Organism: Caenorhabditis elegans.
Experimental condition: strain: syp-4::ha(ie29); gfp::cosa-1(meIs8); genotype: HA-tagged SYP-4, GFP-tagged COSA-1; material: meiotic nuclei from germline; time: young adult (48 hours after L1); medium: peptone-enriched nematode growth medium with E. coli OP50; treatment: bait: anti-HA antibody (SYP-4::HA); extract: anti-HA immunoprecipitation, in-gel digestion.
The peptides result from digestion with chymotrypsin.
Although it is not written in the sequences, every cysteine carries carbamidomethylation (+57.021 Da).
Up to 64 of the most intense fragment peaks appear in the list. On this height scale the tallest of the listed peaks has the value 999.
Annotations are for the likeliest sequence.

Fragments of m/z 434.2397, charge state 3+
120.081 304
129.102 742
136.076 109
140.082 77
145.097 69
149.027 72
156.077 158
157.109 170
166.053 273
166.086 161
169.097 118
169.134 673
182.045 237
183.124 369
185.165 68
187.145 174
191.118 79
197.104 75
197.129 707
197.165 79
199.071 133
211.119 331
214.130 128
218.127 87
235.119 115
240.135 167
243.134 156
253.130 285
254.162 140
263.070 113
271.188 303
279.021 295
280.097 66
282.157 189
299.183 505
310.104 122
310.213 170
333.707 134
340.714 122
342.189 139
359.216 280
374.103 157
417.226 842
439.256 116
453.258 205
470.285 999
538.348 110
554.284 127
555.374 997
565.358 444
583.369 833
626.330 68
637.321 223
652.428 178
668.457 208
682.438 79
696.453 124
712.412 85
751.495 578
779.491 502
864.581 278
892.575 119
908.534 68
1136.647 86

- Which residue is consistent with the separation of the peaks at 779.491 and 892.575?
  It works out to 113.084, which fits leucine or isoleucine (L/I) (residue mass 113.084).

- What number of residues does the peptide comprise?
  Number of residues: 11.

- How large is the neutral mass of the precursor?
  Multiplying (m/z − 1.00728) by 3 gives a neutral mass of 1299.697 Da.

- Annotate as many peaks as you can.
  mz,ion
166.053,y1
197.104,b2-NH3
214.130,b2
263.070,y2-NH3
280.097,y2
310.213,int. IPV
340.714,b6^2+
342.189,b3
439.256,int. PVIE
453.258,b4-NH3
470.285,b4
555.374,a5
565.358,b5-H2O
583.369,b5
751.495,a7
779.491,b7
864.581,a8
892.575,b8

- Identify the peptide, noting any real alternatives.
  RGQKIPVIENM(+15.99) (near certain, 99%)

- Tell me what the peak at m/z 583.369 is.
  The ion b5 gives the peak at m/z 583.369; it corresponds to the first 5 residues (RGQKI), charge 1+.

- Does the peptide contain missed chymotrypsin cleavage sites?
  Zero missed sites.

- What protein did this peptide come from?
  Probable U2 small nuclear ribonucleoprotein A' (mog-2, Q9BLB6), residues 27 to 37.

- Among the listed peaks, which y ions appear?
  y1 and y2.